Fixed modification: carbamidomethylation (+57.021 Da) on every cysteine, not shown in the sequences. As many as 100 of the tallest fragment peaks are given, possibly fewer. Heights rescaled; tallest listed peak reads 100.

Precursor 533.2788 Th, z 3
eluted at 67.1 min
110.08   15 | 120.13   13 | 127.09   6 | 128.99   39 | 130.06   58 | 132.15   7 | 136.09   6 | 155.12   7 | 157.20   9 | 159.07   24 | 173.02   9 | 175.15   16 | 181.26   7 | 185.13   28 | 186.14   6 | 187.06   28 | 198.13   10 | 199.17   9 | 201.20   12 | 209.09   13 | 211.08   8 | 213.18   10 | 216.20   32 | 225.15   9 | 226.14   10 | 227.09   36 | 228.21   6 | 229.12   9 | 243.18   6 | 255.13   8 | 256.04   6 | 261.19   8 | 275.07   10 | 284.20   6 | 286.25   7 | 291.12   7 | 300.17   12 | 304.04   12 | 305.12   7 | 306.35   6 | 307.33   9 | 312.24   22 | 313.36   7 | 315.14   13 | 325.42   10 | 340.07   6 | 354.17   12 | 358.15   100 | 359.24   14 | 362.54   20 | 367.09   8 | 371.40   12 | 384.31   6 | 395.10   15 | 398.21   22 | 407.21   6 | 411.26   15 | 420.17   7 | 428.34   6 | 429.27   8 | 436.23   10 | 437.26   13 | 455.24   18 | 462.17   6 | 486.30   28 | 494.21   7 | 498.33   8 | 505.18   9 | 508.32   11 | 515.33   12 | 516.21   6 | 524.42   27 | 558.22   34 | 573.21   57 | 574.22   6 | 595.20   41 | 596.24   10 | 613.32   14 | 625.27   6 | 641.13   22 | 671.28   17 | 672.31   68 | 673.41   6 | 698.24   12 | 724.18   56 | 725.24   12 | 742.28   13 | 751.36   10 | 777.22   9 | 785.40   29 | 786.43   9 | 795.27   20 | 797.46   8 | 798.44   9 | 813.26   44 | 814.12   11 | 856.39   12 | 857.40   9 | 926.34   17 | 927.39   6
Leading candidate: HSETWTALVSKPEL (confidence 99%)
Modifications: none; Bond coverage: 10 of 13; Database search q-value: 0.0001; Source protein: Uncharacterized protein (SPN3US_0103, G5DEJ6); Residues: 205-218; Neutral mass: 1596.815 Da; Stretches of unproven order: H1-E3, T4-W5
Assignments: 132.15 y1, 261.19 y2, 358.15 y3, 486.30 y4, 573.21 y5, 672.31 y6, 785.40 y7, 856.39 y8, 354.17 b3, 641.13 b5, 742.28 b6, 813.26 b7, 407.21 b7(2+), 926.34 b8, 340.07 y3-18, 795.27 b7-18, 398.21 b7-18(2+), 159.07 imm(W), 359.24 y3+i, 574.22 y5+i, 673.41 y6+i, 786.43 y7+i, 814.12 b7+i, 857.40 y8+i, 927.39 b8+i

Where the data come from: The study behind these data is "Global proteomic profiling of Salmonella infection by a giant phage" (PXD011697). Derived from Salmonella phage SPN3US. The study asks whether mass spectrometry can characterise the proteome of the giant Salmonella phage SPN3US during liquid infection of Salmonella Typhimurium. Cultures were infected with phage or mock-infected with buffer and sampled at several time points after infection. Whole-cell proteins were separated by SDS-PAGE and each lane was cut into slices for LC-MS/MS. Recorded for this sample: material: cells; medium: M9CA medium with glucose. Peptides were produced with trypsin as the protease. MS used: Orbitrap Fusion Lumos. Fragments were measured at unit resolution, so match them within 0.5 m/z.